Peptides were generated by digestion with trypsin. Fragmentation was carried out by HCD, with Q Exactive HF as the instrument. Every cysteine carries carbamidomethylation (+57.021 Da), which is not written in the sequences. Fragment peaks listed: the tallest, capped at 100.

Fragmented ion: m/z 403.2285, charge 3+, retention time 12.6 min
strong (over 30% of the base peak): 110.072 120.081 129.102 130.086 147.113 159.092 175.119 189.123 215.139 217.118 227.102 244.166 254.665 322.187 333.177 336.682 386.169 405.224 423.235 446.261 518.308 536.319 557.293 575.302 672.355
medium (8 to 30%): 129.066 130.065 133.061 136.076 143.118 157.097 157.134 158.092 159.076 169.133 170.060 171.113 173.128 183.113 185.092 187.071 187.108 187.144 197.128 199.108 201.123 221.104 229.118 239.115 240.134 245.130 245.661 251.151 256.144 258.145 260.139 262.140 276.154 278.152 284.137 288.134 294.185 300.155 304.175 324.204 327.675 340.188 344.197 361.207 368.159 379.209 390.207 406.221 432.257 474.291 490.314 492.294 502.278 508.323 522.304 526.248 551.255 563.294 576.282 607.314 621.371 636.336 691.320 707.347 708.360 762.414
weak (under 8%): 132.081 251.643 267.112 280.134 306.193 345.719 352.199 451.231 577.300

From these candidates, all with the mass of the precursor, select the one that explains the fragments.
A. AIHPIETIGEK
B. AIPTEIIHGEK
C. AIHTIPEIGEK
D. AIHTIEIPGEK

C, AIHTIPEIGEK. Ion types: b and y; matched: 6 for A, 3 for B, 11 for C and 8 for D.

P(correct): 0.99
Ion assignments:
110.072 H immonium
129.102 y(1)-H2O
130.086 y(1)-NH3
147.113 y(1)
157.134 a(2)
258.145 y(2)-H2O
276.154 y(2)
300.155 internal EIG
304.175 b(3)-H2O
322.187 b(3)
327.675 y(6)-H2O(2+)
333.177 y(3)
336.682 y(6)(2+)
340.188 internal IPE
352.199 internal IHT
405.224 b(4)-H2O
423.235 b(4)
446.261 y(4)
508.323 a(5)
518.308 b(5)-H2O
526.248 internal PEIGE
536.319 b(5)
557.293 y(5)-H2O
575.302 y(5)
672.355 y(6)
762.414 b(7)